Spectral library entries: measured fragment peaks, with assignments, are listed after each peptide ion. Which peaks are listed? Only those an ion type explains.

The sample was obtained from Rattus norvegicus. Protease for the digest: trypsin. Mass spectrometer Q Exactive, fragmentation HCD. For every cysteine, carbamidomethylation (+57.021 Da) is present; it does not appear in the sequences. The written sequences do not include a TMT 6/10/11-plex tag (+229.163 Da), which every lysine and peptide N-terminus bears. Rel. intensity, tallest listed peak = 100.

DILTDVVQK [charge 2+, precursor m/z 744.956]
230.170; 81 [tag ion]
345.196; 67 [b1]
376.275; 58 [y1]
430.285; 16 [a2]
458.281; 38 [b2]
487.306; 4 [y2-NH3]
504.335; 33 [y2]
571.364; 42 [b3]
603.403; 35 [y3]
672.413; 16 [b4]
702.469; 38 [y4]
735.950; 16 [precursor-H2O++]
787.439; 100 [b5]
817.496; 18 [y5]
858.510; 6 [a6]
886.510; 46 [b6]
918.542; 28 [y6]
985.581; 27 [b7]
1031.633; 20 [y7]
1113.631; 7 [b8]
1144.711; 11 [y8]
Confidence: 0.99

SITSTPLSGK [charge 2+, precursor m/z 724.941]
230.170; 73 [tag ion]
289.207; 11 [a1]
317.202; 53 [b1]
376.276; 14 [y1]
402.291; 21 [a2]
412.276; 4 [b2-H2O]
430.286; 33 [b2]
433.297; 23 [y2]
503.339; 4 [a3]
513.324; 3 [b3-H2O]
520.329; 32 [y3]
531.334; 27 [b3]
590.370; 5 [a4]
600.355; 9 [b4-H2O]
618.365; 32 [b4]
633.414; 6 [y4]
691.418; 18 [a5]
701.402; 18 [b5-H2O]
712.454; 3 [y5-H2O]
715.934; 14 [precursor-H2O++]
719.413; 38 [b5]
730.465; 100 [y5]
831.513; 14 [y6]
901.553; 4 [a7]
918.544; 21 [y7]
929.549; 10 [b7]
1016.581; 6 [b8]
1019.592; 28 [y8]
1073.600; 3 [b9]
1132.677; 9 [y9]
Confidence: 0.99

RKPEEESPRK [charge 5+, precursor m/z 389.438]
102.055; 4 [immonium E]
193.640; 3 [b1++]
230.170; 100 [tag ion]
306.705; 8 [y3-NH3++]
358.734; 8 [y4++]
363.754; 28 [b2-NH3++]
366.893; 7 [b5+++]
376.275; 27 [y1]
386.268; 2 [b1]
409.908; 3 [b6+++]
410.243; 4 [b6+++ isotope]
414.251; 3 [y5-H2O++]
423.256; 9 [y5++]
438.918; 4 [b7+++]
476.801; 4 [b4-NH3++]
487.775; 4 [y6++]
515.351; 4 [y2-NH3]
543.292; 4 [y7-H2O++]
552.299; 7 [y7++]
600.823; 8 [y8++]
605.845; 4 [b6-NH3++]
612.404; 3 [y3-NH3]
614.358; 3 [b6++]
Confidence: 0.99

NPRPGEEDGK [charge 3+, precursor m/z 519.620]
102.055; 14 [immonium E]
155.081; 12 [internal PG]
230.170; 69 [tag ion]
254.161; 8 [internal PR]
284.123; 16 [internal PGE]
299.187; 28 [b3++]
316.218; 16 [a1]
344.213; 88 [b1]
376.276; 9 [y1]
413.165; 5 [internal PGEE]
433.297; 100 [y2]
440.745; 14 [b6++]
471.739; 6 [y7-H2O++]
480.745; 21 [y7++]
505.267; 13 [b7++]
513.945; 6 [precursor-NH3+++]
528.192; 6 [internal PGEED]
548.324; 40 [y3]
562.780; 89 [b8++]
580.340; 55 [b3-NH3]
597.367; 5 [b3]
598.807; 6 [y9-NH3++]
607.322; 45 [y9++]
659.355; 8 [y4-H2O]
677.366; 28 [y4]
734.414; 15 [b5-NH3]
806.407; 6 [y5]
863.436; 18 [y6]
960.483; 42 [y7]
1124.557; 7 [b8]
Confidence: 0.99